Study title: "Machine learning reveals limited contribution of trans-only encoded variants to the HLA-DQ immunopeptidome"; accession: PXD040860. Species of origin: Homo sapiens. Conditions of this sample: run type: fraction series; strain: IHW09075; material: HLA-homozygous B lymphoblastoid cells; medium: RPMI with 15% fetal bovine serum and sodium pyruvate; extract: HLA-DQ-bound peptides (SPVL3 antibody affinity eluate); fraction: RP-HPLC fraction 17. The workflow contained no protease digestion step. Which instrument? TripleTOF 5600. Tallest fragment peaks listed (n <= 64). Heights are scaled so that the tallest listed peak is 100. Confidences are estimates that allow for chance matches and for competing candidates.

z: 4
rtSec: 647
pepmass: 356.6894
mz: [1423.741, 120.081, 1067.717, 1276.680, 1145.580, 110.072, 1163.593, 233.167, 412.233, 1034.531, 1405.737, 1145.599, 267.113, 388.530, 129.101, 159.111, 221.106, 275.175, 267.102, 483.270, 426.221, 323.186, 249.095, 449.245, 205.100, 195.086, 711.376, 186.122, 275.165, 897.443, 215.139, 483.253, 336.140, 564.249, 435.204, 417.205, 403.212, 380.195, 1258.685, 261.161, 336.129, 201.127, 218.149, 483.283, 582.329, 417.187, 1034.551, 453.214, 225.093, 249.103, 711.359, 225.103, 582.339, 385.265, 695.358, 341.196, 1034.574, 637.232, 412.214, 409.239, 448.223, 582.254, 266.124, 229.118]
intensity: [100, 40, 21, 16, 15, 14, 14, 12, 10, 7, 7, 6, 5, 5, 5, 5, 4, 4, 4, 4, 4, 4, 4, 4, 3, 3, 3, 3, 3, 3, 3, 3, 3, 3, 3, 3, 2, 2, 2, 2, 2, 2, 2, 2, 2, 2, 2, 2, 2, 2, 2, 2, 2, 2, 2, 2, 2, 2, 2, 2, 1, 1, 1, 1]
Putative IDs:
* FIEHSVEVAHGKA - 99%
Theoretical neutral mass: 1422.7256 Da; Bond coverage: 10 of 12; Residues the ladder does not order: S5-V6, K12-A13
Interpreted peaks:
ion	m/z
H immonium	110.072
F immonium	120.081
internal GK	186.122
internal HG	195.086
y2-NH3	201.127
y2	218.149
internal HS	225.103
internal VE	229.118
a2	233.167
internal EH-H2O	249.103
b2	261.161
internal AHG	266.124
internal EH	267.113
y3	275.175
internal HGK	323.186
internal IEH	380.195
y11^3+	388.530
y4	412.233
y12^3+	426.221
y9^2+	449.245
internal EHSV	453.214
y5	483.270
y6	582.339
b6-H2O	695.358
y7	711.376
y9	897.443
y10	1034.531
y11-H2O	1145.580
y11	1163.593
y12-H2O	1258.685
y12	1276.680
parent	1423.741